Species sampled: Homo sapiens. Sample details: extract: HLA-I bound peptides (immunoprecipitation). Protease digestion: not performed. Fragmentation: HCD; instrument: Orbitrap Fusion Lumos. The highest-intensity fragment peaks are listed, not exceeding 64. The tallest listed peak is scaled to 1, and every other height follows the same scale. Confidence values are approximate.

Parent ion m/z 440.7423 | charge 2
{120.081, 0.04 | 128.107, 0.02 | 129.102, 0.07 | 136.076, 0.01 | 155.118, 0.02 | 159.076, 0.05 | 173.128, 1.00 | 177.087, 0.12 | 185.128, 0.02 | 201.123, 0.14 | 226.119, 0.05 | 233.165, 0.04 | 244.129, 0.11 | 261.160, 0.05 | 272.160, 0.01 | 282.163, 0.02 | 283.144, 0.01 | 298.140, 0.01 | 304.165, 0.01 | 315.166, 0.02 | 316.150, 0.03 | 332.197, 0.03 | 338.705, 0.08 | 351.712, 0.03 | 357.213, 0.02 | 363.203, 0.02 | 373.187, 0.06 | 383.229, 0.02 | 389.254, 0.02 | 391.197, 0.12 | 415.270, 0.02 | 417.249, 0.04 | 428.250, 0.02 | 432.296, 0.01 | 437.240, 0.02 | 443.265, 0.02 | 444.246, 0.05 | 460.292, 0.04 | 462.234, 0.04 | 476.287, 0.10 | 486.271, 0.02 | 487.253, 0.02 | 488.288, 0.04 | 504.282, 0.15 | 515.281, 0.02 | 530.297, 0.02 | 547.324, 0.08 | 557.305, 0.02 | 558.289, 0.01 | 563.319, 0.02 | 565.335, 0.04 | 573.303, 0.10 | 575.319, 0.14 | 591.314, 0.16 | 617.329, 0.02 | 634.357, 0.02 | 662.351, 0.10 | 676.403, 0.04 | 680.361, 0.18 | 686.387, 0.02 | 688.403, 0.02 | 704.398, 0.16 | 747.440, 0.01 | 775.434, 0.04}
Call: SLDKFLAS
Chance of being right: 98%
Modifications: none | Calculated mass: 879.4702 Da | Precursor error: -0.2 ppm | Share of listed intensity explained: 75% | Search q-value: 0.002 | Protein: Hemoglobin subunit alpha (HBA1, P69905) | Order taken from the database: S1-L2
Interpreted peaks: 177.087 = y2 +AS, 437.240 = y4 +FL, 565.335 = y5 +K, 680.361 = y6 +D, 201.123 = b2 +SL, 316.150 = b3 +D, 444.246 = b4 +K, 591.314 = b5 +F, 704.398 = b6 +L, 775.434 = b7 +A, 159.076 = y2-H2O, 272.160 = y3-H2O, 547.324 = y5-H2O, 662.351 = y6-H2O, 298.140 = b3-H2O, 573.303 = b5-H2O, 686.387 = b6-H2O, 173.128 = a2, 563.319 = a5, 676.403 = a6, 747.440 = a7, 185.128 = internal LA, 233.165 = internal FL-CO, 244.129 = internal DK, 261.160 = internal FL, 332.197 = internal FLA, 357.213 = internal LDK, 389.254 = internal KFL, 391.197 = internal DKF, 460.292 = internal KFLA, 504.282 = internal LDKF, 120.081 = imm. F